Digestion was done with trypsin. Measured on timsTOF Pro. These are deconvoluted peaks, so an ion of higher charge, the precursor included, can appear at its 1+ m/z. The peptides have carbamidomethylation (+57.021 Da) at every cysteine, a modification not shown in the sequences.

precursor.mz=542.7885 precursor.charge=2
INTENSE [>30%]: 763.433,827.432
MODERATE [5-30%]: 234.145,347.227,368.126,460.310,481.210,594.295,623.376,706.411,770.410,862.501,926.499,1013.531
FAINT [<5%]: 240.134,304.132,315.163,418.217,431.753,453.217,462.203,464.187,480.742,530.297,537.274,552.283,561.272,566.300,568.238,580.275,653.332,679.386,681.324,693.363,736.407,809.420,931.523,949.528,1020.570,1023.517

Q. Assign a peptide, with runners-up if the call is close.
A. {"ASVGM[Oxidation]YLISK": "very strong, 99%"}

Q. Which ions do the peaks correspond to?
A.
234.145	y(2)
240.134	b(3)-18
304.132	internal-VGM[Oxidation]
315.163	b(4)
347.227	y(3)
368.126	internal-GM[Oxidation]Y
460.310	y(4)
462.203	b(5)
481.210	internal-GM[Oxidation]YL
537.274	internal-M[Oxidation]YLI
623.376	y(5)
706.411	y(6)-64
763.433	y(7)-64
770.410	y(6)
809.420	y(7)-18
827.432	y(7)
862.501	y(8)-64
926.499	y(8)
949.528	y(9)-64
1013.531	y(9)

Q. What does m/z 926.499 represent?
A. m/z 926.499 is identified as y(8), representing the last 8 residues (VGMYLISK), charge 1+.

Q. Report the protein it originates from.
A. Asparagine synthetase [glutamine-hydrolyzing] (Asns, Q61024), residues 341 to 350.

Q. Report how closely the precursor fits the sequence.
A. Theoretical m/z = 542.7890, thus error = -0.9 ppm.